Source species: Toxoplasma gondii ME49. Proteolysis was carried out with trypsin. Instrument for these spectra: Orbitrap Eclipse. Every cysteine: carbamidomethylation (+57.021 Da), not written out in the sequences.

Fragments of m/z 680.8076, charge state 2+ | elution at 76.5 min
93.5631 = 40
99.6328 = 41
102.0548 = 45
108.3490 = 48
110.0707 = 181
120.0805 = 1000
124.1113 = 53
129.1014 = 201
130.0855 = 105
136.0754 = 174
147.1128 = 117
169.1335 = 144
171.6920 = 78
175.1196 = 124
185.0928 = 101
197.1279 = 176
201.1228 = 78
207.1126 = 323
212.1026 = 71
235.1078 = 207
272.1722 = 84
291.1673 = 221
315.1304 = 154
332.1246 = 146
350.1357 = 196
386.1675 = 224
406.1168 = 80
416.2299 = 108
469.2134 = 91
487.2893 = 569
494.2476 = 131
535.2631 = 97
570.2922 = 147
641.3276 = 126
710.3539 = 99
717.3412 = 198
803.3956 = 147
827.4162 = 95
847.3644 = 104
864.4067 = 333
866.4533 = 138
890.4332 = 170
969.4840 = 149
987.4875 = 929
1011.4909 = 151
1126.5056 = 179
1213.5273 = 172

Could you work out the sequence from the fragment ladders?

The 2+ precursor at m/z 680.8076 corresponds to a neutral mass of 1359.601 Da.

y ladder (C-terminus first), start = water + proton (19.018):
y1 147.1128: +128.0950 = K
y3 291.1673: +144.0545 = maybe G + S; order not shown
y5 487.2893: +196.1220 = maybe P + V; order not shown
y7 717.3412: +230.0519 = a mass that would fit D + D
y8 864.4067: +147.0655 = F
y9 1011.4909: +147.0842 = F
y10 1126.5056: +115.0147 = D
y11 1213.5273: +87.0217 = S
Step from the final y ion to the whole peptide (MH+): 147.08 = F

From a start of one proton (1.007), the b ions read from the N-terminal end:
b2 235.1078: +234.1005 = maybe A + Y, or F + S, or H + P; order not shown
b3 350.1357: +115.0279 = D

Reading, N- to C-terminus: FSDFF[230.0519 Da][196.1220 Da][144.0545 Da]K (unresolved stretches are given as masses).

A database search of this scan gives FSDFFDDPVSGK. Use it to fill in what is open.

The gap of 230.0519 is DD, calculated 230.054.
The gap of 196.1220 is PV, calculated 196.121.
The gap of 144.0545 is SG, calculated 144.053.
The peptide's calculated mass is 1359.598 Da.

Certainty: confident, 99%
Identified fragments:
147.1128 y1
291.1673 y3
487.2893 y5
717.3412 y7
864.4067 y8
1011.4909 y9
1126.5056 y10
1213.5273 y11
235.1078 b2
350.1357 b3
129.1014 y1-H2O
130.0855 y1-NH3
332.1246 b3-H2O
207.1126 a2
169.1335 internal PV-CO
197.1279 internal PV
120.0805 Imm-F